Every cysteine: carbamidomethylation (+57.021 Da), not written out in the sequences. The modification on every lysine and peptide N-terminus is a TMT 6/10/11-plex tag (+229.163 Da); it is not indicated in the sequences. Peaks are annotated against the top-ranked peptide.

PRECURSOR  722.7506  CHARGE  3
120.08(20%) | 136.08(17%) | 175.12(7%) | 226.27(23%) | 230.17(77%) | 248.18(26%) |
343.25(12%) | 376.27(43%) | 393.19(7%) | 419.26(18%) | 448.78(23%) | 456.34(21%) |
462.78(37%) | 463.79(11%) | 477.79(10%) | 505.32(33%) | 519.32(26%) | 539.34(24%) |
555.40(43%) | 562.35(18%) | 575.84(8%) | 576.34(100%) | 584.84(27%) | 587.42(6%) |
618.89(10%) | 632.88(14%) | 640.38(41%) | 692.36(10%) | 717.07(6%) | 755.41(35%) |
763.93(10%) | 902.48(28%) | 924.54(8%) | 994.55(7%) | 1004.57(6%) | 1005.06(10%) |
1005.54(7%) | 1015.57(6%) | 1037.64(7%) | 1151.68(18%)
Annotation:
  120.08 imm. F
  136.08 imm. Y
  230.17 whole tag
  376.27 y1
  419.26 b3^2
  462.78 b4^2
  519.32 b5^2
  539.34 y2
  576.34 b6^2
  587.42 b1
  632.88 b7^2
  640.38 y3
  717.07 precursor-NH3^3
  755.41 y4
  763.93 b9^2
  902.48 y5
  924.54 b4
  1015.57 y6
  1037.64 b5
  1151.68 b6
ID: KYSSLNLFDTYK
Conf.: confident
Could also be: -
Mods: only the fixed ones
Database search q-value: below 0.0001
Protein: Protein PRRC2A (PRRC2A, P48634)
Protein positions: 16-27
Protein's organism: Homo sapiens
Precursor neutral mass: 2165.230 Da
Residues whose order the peaks leave open: Y2-S3

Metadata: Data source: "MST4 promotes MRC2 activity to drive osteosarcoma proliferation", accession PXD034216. The sample originates from Homo sapiens. The sample: strain: SaOS-2; material: osteosarcoma cells; tmt mix: MST4 overexpression and empty vector control, three replicates each. Cleavage enzyme: trypsin. Instrument: Orbitrap Fusion (fragmentation by HCD).